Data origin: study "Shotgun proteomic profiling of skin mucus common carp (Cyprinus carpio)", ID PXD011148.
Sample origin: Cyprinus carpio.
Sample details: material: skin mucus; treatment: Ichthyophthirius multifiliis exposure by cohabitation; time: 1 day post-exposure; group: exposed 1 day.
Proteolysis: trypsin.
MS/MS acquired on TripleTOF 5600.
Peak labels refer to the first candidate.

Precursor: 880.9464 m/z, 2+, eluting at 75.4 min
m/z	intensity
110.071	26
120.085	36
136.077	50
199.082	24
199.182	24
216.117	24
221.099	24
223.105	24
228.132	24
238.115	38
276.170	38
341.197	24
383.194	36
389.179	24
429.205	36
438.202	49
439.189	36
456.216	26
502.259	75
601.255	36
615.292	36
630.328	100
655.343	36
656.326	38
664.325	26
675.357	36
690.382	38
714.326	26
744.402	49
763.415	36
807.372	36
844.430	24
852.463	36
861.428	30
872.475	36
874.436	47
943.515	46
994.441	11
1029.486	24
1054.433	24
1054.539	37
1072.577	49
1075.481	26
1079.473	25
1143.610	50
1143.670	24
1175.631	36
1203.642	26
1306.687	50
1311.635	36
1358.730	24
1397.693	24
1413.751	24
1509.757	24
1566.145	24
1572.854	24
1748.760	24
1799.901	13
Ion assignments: 276.170 -> y2+, 502.259 -> y4+, 630.328 -> y6+, 943.515 -> y9+, 456.216 -> b5+, 1054.539 -> y10-NH3+, 438.202 -> b5-H2O+, 439.189 -> b5-NH3+, 601.255 -> b6-H2O+, 136.077 -> Y immonium
Ranking:
#1 [Gln->pyro-Glu]-QASVSYAQSLLGAPETR: 0.90
Formula: C76H121N21O27 | Monoisotopic mass: 1759.8741 Da | Precursor error: +2.4 ppm | Share of listed intensity explained: 25% | Backbone bonds with an ion: 5 of 16 | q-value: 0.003 | Precursor neutral mass: 1759.878 Da | Stretches of unproven order: Q1-S5, Y6-Q8, S9-L11, G12-A13, P14-E15, T16-R17